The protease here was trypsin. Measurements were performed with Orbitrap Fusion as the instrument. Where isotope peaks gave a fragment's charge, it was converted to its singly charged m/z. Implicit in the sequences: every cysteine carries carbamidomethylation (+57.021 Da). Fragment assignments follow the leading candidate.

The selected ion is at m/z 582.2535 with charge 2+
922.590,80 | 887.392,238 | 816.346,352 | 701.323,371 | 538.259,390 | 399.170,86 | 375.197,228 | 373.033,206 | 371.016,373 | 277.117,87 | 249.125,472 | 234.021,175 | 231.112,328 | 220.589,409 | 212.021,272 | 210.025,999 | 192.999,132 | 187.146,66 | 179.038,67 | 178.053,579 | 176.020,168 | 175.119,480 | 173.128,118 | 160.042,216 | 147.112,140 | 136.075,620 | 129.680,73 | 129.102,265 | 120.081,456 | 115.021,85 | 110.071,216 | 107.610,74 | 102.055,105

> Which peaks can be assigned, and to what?
175.119: y1 +R
375.197: y3 +AE
538.259: y4 +Y
701.323: y5 +Y
816.346: y6 +D
887.392: y7 +A
277.117: b2 +EF
102.055: a1
249.125: a2
120.081: imm. F
136.075: imm. Y

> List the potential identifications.
EFADYYAER
Match probability: 99%
Could also be: none

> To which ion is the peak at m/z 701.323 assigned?
Peak m/z 701.323 -> y5: the last 5 residues (YYAER), charge 1+.

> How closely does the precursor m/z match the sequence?
Calculated m/z 582.2538 implies an error of -0.6 ppm.

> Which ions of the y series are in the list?
y1, y3, y4, y5, y6 and y7.